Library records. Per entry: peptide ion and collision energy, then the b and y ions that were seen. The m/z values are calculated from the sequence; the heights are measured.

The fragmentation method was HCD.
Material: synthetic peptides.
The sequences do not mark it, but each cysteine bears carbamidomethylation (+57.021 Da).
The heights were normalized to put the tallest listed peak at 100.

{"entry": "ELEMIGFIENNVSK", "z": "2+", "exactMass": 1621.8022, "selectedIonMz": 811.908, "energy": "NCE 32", "x": [147.11, 234.14, 243.13, 333.21, 372.18, 447.26, 503.22, 561.30, 673.32, 690.34, 803.43, 950.49, 1007.52, 1120.60, 1251.64, 1380.68], "rel": [11, 13, 27, 2, 58, 7, 14, 18, 2, 22, 24, 17, 100, 29, 16, 6], "label": ["y1", "y2", "b2", "y3", "b3", "y4", "b4", "y5", "b6", "y6", "y7", "y8", "y9", "y10", "y11", "y12"]}

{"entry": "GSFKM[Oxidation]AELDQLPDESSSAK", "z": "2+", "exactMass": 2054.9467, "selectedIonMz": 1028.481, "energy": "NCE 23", "x": [147.11, 218.15, 305.18, 392.21, 420.22, 479.25, 567.26, 608.29, 638.30, 767.34, 820.37, 880.42, 882.92, 933.45, 955.43, 956.45, 995.45, 1061.51, 1123.51, 1176.54, 1236.59, 1289.62, 1418.66, 1448.67, 1489.70, 1636.74], "rel": [2, 2, 6, 7, 9, 15, 9, 21, 12, 18, 100, 17, 8, 21, 6, 10, 33, 30, 12, 20, 34, 14, 5, 6, 5, 2], "label": ["y1", "y2", "y3", "y4", "b4", "y5", "b5", "y6", "b6", "b7", "y8", "b8", "y16^2", "y9", "b18^2", "y17^2", "b9", "y10", "b10", "y11", "b11", "y12", "y13", "b13", "y14", "y15"]}

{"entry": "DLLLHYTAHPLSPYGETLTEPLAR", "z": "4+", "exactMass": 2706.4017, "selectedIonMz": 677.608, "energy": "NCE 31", "x": [175.12, 228.65, 229.12, 246.16, 342.20, 343.70, 359.24, 400.24, 456.29, 532.78, 585.34, 592.35, 625.32, 636.99, 637.85, 681.36, 686.38, 708.37, 755.41, 799.47, 811.42, 839.93, 900.51, 904.45, 927.49, 954.98, 1064.55, 1274.69, 1361.72], "rel": [16, 13, 9, 4, 14, 3, 5, 3, 97, 9, 38, 4, 5, 5, 6, 24, 100, 8, 7, 20, 34, 18, 10, 44, 8, 32, 16, 4, 6], "label": ["y1", "y4^2", "b2", "y2", "b3", "y6^2", "y3", "y7^2", "y4", "b9^2", "y5", "b5", "y11^2", "b17^3", "b11^2", "b12^2", "y6", "b19^3", "b6", "y7", "b14^2", "b15^2", "y8", "b16^2", "b8", "b17^2", "b9", "b11", "b12"]}

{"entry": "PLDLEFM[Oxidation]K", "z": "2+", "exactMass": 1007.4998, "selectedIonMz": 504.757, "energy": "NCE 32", "x": [147.11, 211.14, 294.15, 326.17, 439.26, 441.22, 568.30, 570.26, 683.34, 715.37, 798.37, 911.45], "rel": [15, 41, 33, 49, 6, 34, 18, 17, 29, 12, 100, 58], "label": ["y1", "b2", "y2", "b3", "b4", "y3", "b5", "y4", "y5", "b6", "y6", "y7"]}

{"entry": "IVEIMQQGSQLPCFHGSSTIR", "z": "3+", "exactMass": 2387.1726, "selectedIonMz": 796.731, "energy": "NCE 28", "x": [175.12, 213.16, 342.20, 455.29, 581.28, 586.33, 620.34, 637.82, 714.39, 745.36, 757.40, 773.88, 837.90, 842.44, 884.93, 899.47, 901.93, 967.45, 1024.00, 1088.52, 1161.55, 1227.64, 1274.63], "rel": [16, 55, 60, 21, 49, 10, 12, 13, 4, 21, 9, 48, 28, 6, 6, 8, 24, 100, 18, 31, 42, 10, 7], "label": ["y1", "b2", "b3", "b4", "y10^2", "b5", "y6", "y11^2", "b6", "y13^2", "y7", "y14^2", "y15^2", "b7", "b15^2", "b8", "y16^2", "y17^2", "y18^2", "y19^2", "y10", "b11", "y11"]}

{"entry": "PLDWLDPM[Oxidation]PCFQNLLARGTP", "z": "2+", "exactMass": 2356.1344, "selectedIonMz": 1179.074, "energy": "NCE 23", "x": [211.14, 326.17, 430.24, 501.28, 512.25, 614.36, 625.33, 727.45, 740.36, 809.40, 841.49, 969.55, 984.45, 1016.49, 1042.51, 1071.02, 1116.62, 1121.54, 1373.70, 1520.73, 1617.79, 1732.81], "rel": [3, 24, 10, 13, 20, 9, 23, 3, 100, 7, 4, 4, 14, 2, 2, 1, 3, 4, 16, 2, 28, 5], "label": ["b2", "b3", "y4", "y5", "b4", "y6", "b5", "y7", "b6", "y14^2", "y8", "y9", "b8", "y17^2", "b17^2", "b18^2", "y10", "b19^2", "y12", "y13", "y14", "y15"]}

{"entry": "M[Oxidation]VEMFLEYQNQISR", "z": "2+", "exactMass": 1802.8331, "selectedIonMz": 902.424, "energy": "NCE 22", "x": [175.12, 247.11, 262.15, 375.24, 376.15, 503.29, 507.19, 617.34, 654.26, 745.40, 767.35, 779.37, 896.39, 908.46, 1037.50, 1059.45, 1150.59, 1187.51, 1297.65, 1428.69, 1542.70, 1557.74, 1629.73], "rel": [16, 62, 60, 27, 70, 16, 45, 50, 48, 52, 46, 9, 43, 94, 100, 18, 89, 14, 60, 45, 12, 33, 6], "label": ["y1", "b2", "y2", "y3", "b3", "y4", "b4", "y5", "b5", "y6", "b6", "y12^2", "b7", "y7", "y8", "b8", "y9", "b9", "y10", "y11", "b12", "y12", "b13"]}

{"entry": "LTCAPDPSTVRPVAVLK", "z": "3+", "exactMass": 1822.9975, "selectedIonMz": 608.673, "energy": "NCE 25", "x": [147.11, 215.14, 260.20, 375.17, 446.21, 583.87, 641.38, 658.29, 689.91, 725.42, 733.38, 782.91, 805.44, 855.96, 1166.73, 1281.75, 1378.81], "rel": [4, 16, 2, 6, 8, 45, 2, 1, 100, 37, 1, 1, 56, 7, 2, 1, 1], "label": ["y1", "b2", "y2", "b3", "b4", "y11^2", "y12^2", "b6", "y13^2", "y14^2", "b14^2", "b15^2", "y15^2", "y16^2", "y11", "y12", "y13"]}

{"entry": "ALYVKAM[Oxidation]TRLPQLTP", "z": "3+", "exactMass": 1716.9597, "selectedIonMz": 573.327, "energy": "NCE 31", "x": [116.07, 185.13, 217.12, 348.19, 447.26, 458.26, 525.79, 555.31, 575.36, 582.33, 630.86, 646.39, 685.89, 694.89, 751.43, 767.43, 801.96, 1050.58, 1163.66, 1388.77], "rel": [100, 18, 18, 32, 6, 1, 2, 1, 1, 4, 2, 3, 2, 42, 17, 1, 8, 1, 2, 1], "label": ["y1", "b2", "y2", "b3", "b4", "y4", "b9^2", "y5", "b5", "b10^2", "b11^2", "b6", "y12^2", "b12^2", "b13^2", "y13^2", "b14^2", "b9", "b10", "b12"]}

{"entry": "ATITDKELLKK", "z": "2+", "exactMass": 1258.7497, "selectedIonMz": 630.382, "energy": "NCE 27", "x": [147.11, 173.09, 275.21, 286.18, 387.22, 388.29, 487.80, 501.38, 544.34, 557.33, 594.86, 758.51, 759.39, 872.47, 873.54, 974.59, 985.56, 1087.67, 1113.65], "rel": [50, 23, 33, 7, 11, 16, 36, 14, 71, 8, 42, 32, 19, 27, 33, 100, 61, 37, 25], "label": ["y1", "b2", "y2", "b3", "b4", "y3", "y8^2", "y4", "y9^2", "b10^2", "y10^2", "y6", "b7", "b8", "y7", "y8", "b9", "y9", "b10"]}

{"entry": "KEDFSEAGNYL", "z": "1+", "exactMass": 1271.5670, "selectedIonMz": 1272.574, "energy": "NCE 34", "x": [258.14, 295.17, 373.17, 409.21, 520.24, 537.27, 607.27, 736.31, 753.34, 807.35, 864.37, 900.41, 978.42, 1141.48], "rel": [35, 18, 53, 5, 65, 10, 43, 100, 10, 90, 58, 5, 81, 59], "label": ["b2", "y2", "b3", "y3", "b4", "y5", "b5", "b6", "y7", "b7", "b8", "y8", "b9", "b10"]}

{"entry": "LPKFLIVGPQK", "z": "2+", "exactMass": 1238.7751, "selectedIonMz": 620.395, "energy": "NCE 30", "x": [147.11, 211.14, 275.17, 339.24, 372.22, 429.25, 486.31, 515.33, 528.31, 563.85, 599.39, 641.40, 712.48, 754.48, 811.54, 868.57, 901.55, 1029.65, 1093.68, 1126.70], "rel": [10, 12, 1, 12, 12, 33, 18, 41, 24, 100, 14, 22, 9, 36, 12, 5, 65, 32, 4, 8], "label": ["y1", "b2", "y2", "b3", "y3", "y4", "b4", "y9^2", "y5", "y10^2", "b5", "y6", "b6", "y7", "b7", "b8", "y8", "y9", "b10", "y10"]}